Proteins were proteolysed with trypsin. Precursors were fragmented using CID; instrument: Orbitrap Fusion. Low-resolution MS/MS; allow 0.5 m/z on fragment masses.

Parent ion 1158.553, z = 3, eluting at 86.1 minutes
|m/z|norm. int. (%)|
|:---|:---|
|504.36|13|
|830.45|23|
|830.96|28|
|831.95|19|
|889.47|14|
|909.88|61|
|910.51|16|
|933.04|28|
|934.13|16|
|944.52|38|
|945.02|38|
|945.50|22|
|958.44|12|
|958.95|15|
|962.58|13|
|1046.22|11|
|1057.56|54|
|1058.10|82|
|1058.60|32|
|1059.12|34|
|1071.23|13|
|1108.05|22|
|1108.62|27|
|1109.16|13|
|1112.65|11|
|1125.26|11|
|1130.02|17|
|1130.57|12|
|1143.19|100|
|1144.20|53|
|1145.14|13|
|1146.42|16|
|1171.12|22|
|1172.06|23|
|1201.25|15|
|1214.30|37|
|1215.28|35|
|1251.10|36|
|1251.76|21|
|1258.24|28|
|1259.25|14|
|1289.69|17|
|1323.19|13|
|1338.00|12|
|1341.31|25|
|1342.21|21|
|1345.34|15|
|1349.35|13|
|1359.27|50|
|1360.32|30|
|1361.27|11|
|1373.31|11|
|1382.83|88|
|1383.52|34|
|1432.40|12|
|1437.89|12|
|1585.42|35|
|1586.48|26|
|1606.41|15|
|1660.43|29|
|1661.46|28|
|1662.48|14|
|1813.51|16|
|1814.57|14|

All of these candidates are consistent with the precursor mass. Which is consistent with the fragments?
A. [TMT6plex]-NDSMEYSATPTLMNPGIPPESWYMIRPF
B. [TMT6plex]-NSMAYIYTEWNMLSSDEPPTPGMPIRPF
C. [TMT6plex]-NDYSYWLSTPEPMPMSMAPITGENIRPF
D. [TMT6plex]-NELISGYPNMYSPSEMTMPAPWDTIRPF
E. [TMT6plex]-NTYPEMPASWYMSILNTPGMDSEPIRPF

The peptide is [TMT6plex]-NDYSYWLSTPEPMPMSMAPITGENIRPF (C).

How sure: 99%
Peak identities: 933.04 y8 | 1046.22 y9 | 1143.19 y10 | 1214.30 y11 | 1345.34 y12 | 1432.40 y13 | 1660.43 y15 | 830.96 y15^2 | 945.02 y17^2 | 1057.56 y19^2 | 1108.62 y20^2 | 1382.83 y24^2 | 1058.10 b6 | 1171.12 b7 | 1258.24 b8 | 1359.27 b9 | 1585.42 b11 | 1813.51 b13 | 1130.02 b17^2 | 1606.41 b26^2 | 1125.26 y10-H2O | 934.13 y8 13C | 1144.20 y10 13C | 1215.28 y11 13C | 1259.25 b8 13C | 1360.32 b9 13C | 1586.48 b11 13C | 1661.46 y15 13C | 1814.57 b13 13C